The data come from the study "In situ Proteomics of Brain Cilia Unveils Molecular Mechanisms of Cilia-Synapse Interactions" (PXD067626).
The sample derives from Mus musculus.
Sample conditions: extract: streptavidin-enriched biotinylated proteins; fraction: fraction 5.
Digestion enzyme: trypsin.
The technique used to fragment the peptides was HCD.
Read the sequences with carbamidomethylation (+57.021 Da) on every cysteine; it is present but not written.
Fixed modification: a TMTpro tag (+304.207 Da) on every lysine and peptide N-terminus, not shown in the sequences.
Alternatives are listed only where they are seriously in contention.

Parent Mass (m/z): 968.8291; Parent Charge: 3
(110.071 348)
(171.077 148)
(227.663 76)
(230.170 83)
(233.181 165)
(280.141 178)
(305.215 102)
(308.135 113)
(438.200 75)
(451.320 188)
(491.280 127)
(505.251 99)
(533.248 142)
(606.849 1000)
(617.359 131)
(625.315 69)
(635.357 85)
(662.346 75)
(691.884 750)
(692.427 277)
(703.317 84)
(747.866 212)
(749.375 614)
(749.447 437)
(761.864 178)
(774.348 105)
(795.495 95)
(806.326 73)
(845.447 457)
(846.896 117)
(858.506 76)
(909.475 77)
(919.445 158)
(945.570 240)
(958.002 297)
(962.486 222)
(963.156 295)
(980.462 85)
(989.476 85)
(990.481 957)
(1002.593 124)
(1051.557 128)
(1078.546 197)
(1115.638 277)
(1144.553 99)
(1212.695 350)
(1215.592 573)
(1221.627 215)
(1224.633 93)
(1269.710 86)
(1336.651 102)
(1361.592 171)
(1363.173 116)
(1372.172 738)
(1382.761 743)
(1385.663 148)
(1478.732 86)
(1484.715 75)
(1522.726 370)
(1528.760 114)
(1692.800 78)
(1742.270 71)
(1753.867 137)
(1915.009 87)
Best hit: GENGSP(ox)GAPGAP(ox)GHP(ox)GPP(ox)GPVGPSGK
Match confidence: likely, 75%
Peak annotations: 451.320 y1+, 692.427 y4+, 749.447 y5+, 945.570 y7+, 1002.593 y8+, 1115.638 y9+, 1212.695 y10+, 606.849 y10++, 1269.710 y11+, 635.357 y11++, 1382.761 y12+, 691.884 y12++, 845.447 y15++, 909.475 y17++, 1915.009 y18+, 958.002 y18++, 1078.546 y21++, 491.280 b2+, 662.346 b4+, 749.375 b5+, 919.445 b7+, 990.481 b8+, 1144.553 b10+, 1215.592 b11+, 1385.663 b13+, 1522.726 b14+, 761.864 b14++, 1692.800 b16+, 846.896 b16++, 980.462 b19++, 962.486 a8+, 963.156 precursor-NH3+++, 171.077 int(P(ox)G), 308.135 int(P(ox)GH), 438.200 int(P(ox)GPP(ox)G), 533.248 int(PGAP(ox)GH), 110.071 imm H, 305.215 intact tag